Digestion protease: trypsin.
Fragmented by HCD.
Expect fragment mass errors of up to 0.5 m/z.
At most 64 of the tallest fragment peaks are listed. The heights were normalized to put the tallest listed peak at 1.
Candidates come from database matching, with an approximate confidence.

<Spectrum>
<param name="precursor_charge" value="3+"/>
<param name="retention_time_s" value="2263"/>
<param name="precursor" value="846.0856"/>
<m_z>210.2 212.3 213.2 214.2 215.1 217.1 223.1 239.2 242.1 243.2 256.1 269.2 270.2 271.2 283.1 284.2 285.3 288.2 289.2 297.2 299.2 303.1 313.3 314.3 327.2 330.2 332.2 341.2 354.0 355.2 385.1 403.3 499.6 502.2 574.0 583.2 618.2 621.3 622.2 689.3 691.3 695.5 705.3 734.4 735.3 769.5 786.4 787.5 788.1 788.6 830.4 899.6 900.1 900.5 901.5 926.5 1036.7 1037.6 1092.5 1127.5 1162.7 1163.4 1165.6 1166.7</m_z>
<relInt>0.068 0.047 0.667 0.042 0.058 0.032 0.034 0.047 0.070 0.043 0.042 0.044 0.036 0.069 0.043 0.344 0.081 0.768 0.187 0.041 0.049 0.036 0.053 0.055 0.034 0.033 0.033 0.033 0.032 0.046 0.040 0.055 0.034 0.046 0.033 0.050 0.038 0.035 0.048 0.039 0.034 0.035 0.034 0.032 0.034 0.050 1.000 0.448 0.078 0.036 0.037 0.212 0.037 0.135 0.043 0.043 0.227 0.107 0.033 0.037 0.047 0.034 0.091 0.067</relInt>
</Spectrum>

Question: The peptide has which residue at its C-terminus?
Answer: The residue is arginine (R).

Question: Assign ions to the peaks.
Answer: y7 786.4 | y2 288.2 | b2 213.2 | b3 284.2 | y9 1036.7 | y8 899.6 | y9 13C 1037.6 | y10 1165.6 | y2-17 271.2 | y10 13C 1166.7 | y3 403.3 | y22^2+ 1162.7 | b4 355.2 | a3 256.1 | y5 618.2

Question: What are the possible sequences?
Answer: VIAAGNGCTDDLQLEHLPANTDIR
Confidence in the match: very strong

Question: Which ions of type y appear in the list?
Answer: y2, y3, y5, y7, y8, y9, y10 and y22.

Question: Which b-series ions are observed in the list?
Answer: b2, b3 and b4.

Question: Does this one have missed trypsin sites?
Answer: None present.